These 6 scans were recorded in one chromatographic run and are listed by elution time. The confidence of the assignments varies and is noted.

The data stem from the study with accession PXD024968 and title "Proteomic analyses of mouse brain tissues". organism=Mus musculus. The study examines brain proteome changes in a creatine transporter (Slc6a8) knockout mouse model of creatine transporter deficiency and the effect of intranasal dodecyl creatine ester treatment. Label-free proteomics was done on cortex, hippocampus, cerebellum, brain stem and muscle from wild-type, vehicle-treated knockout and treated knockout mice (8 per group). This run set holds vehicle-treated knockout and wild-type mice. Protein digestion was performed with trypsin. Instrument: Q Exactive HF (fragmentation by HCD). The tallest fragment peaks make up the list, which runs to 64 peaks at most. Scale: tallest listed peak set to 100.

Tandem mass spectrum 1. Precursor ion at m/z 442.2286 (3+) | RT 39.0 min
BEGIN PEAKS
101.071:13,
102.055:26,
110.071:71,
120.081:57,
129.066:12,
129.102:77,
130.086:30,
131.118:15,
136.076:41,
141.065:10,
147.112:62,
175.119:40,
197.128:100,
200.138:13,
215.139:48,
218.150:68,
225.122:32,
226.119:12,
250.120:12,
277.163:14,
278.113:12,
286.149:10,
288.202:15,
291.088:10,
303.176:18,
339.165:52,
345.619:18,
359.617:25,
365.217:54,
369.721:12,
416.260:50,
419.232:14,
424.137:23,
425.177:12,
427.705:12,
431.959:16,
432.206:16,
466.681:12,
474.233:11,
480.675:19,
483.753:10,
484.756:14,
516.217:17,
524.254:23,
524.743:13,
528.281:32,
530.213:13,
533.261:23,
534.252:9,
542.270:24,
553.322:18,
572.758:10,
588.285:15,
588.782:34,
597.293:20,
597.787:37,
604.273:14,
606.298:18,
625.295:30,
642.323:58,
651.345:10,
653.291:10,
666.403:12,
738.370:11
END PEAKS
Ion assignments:
m/z 147.112: y1
m/z 484.756: y8++
m/z 542.270: y9++
m/z 606.298: y10++
m/z 129.102: y1-H2O
m/z 130.086: y1-NH3
m/z 533.261: y9-H2O++
m/z 597.293: y10-H2O++
m/z 597.787: y10-NH3++
m/z 225.122: b2-NH3
m/z 339.165: b3-H2O
m/z 101.071: imm. Q
Top candidate: LQDLVDKLQSK with a calcium ion in place of two protons (+37.947 Da); the site is not settled
Probability: 0.40
Alternatives: none close

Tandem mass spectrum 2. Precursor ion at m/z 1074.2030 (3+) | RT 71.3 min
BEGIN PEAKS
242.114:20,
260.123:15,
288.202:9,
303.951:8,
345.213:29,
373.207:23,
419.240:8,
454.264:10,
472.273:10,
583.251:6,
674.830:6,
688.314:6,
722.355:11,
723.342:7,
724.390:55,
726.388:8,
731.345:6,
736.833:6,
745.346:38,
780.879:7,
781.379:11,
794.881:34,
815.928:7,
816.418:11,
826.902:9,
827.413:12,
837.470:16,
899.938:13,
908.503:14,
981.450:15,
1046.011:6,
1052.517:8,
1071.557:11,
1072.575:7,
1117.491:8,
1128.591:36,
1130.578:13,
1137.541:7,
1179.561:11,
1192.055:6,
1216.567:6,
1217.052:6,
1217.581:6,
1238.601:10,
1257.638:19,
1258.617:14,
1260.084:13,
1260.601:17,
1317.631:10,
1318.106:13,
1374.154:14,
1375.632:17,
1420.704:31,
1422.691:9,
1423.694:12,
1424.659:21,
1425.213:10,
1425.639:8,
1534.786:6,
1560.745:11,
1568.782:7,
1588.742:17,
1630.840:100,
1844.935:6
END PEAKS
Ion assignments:
m/z 419.240: y3
m/z 724.390: y6
m/z 837.470: y7
m/z 908.503: y8
m/z 1071.557: y9
m/z 1128.591: y10
m/z 1257.638: y11
m/z 1420.704: y12
m/z 1630.840: y14
m/z 815.928: y14++
m/z 1217.581: y22++
m/z 1424.659: y26++
m/z 260.123: b3
m/z 373.207: b4
m/z 472.273: b5
m/z 242.114: b3-H2O
m/z 454.264: b5-H2O
m/z 345.213: a4
Top candidate: TTGIVLDSGDGVTHNVPIYEGYALPHAIMR plus an aluminium ion in place of three protons (+23.958 Da), site not determined
Probability: 0.40
Alternatives: none close

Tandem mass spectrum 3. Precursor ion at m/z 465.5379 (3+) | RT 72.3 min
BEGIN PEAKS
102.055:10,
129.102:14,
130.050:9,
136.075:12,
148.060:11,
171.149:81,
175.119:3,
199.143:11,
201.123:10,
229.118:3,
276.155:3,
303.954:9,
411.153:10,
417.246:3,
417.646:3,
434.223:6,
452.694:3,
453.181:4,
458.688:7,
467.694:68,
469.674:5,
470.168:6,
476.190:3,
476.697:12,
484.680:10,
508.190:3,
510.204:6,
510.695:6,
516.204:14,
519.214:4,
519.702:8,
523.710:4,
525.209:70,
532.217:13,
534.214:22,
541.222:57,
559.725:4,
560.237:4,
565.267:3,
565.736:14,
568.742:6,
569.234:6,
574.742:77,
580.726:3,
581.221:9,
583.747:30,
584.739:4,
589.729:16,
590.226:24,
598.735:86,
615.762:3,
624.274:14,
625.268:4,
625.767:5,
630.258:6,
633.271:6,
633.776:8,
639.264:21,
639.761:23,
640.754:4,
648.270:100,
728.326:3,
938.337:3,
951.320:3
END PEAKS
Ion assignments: none made
Top candidate: no peptide assigned

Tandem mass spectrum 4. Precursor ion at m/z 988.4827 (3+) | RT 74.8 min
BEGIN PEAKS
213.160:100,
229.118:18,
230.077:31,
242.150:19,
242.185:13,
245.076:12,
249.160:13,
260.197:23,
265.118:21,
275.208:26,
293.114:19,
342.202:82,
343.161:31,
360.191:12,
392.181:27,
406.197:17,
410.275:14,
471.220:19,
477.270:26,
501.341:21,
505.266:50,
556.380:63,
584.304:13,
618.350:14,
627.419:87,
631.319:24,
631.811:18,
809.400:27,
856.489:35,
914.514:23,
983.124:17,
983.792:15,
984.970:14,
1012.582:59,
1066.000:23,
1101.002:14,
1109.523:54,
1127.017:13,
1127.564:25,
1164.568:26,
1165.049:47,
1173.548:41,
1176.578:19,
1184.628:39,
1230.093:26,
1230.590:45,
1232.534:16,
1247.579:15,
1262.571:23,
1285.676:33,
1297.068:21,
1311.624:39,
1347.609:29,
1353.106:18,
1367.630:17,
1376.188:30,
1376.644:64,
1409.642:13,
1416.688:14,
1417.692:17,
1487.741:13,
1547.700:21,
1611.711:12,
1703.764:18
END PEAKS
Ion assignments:
m/z 275.208: y2
m/z 556.380: y5
m/z 627.419: y6
m/z 856.489: y8
m/z 1012.582: y10
m/z 1184.628: y12
m/z 1285.676: y13
m/z 1487.741: y15
m/z 1066.000: y20++
m/z 1109.523: y21++
m/z 1173.548: y22++
m/z 1230.093: y23++
m/z 1311.624: y24++
m/z 213.160: b2
m/z 342.202: b3
m/z 505.266: b4
m/z 618.350: b5
m/z 584.304: y12-NH3++
m/z 1101.002: y21-NH3++
m/z 1367.630: y25-NH3++
m/z 477.270: a4
m/z 229.118: int VE
m/z 230.077: int ND
m/z 242.150: int LQ
m/z 242.185: int LK
m/z 265.118: int E(+21.98)I
m/z 293.114: int EY
m/z 392.181: int VEY
m/z 406.197: int EYL
m/z 410.275: int PALK
m/z 1230.590: y23++ isotope
Top candidate: IVEYLQSYDEITAMTGDGVNDAPALKK, carrying a sodium ion in place of a proton (+21.982 Da) at an undetermined site
Probability: 0.90
Alternatives: none close
Source protein: Sarcoplasmic/endoplasmic reticulum calcium ATPase 1 (Atp2a1, Q8R429)

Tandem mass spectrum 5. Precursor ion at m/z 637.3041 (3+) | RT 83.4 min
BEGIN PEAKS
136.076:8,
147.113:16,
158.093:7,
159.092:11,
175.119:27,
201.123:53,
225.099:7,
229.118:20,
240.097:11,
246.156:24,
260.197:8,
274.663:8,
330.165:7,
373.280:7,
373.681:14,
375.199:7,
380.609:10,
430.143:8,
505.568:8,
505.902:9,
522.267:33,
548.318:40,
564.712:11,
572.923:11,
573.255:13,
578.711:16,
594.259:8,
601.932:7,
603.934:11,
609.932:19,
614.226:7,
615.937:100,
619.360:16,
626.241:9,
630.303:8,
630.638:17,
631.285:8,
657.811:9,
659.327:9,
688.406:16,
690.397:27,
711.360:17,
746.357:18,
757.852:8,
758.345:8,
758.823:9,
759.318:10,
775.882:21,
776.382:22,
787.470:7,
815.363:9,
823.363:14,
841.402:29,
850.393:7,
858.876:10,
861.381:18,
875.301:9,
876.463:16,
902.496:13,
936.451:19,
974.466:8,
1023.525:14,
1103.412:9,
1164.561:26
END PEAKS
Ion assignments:
m/z 175.119: y1
m/z 246.156: y2
m/z 375.199: y3
m/z 522.267: y4
m/z 659.327: y5
m/z 330.165: y5++
m/z 746.357: y6
m/z 373.681: y6++
m/z 861.381: y7
m/z 974.466: y8
m/z 775.882: y13++
m/z 841.402: y14++
m/z 229.118: b2
m/z 823.363: b7
m/z 936.451: b8
m/z 1164.561: b10
m/z 158.093: y1-NH3
m/z 201.123: a2
m/z 776.382: y13++ isotope
Top candidate: DLMELQALIDSHFEAR with a sodium ion in place of a proton (+21.982 Da); the site is not settled
Probability: 0.90
Alternatives: none close
Source protein: Troponin T, fast skeletal muscle (Tnnt3, Q9QZ47)

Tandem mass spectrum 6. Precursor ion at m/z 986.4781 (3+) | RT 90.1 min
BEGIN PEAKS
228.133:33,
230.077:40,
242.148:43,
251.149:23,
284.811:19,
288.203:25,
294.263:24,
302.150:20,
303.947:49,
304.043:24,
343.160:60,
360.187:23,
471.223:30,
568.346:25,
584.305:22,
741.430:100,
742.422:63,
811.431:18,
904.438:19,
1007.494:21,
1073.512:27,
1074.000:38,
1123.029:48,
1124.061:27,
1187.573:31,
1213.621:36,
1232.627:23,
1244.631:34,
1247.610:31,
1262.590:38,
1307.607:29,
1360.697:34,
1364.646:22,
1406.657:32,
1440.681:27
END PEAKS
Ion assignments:
m/z 1262.590: y10
m/z 1074.000: y19++
m/z 1187.573: y21++
m/z 230.077: b2
m/z 343.160: b3
m/z 471.223: b4
m/z 584.305: b5
m/z 811.431: b7
m/z 242.148: int GLA
Top candidate: NDLQLQVQAEAEGLADAEERC(+57.02)DQ(+0.98)LIK
Probability: 0.40
Alternatives: NDLQLQVQAEAEGLADAEERC(+57.02)DQLIK picked at isotope +1 - 0.05
The 1 Da shift has two readings: isotope or deamidation.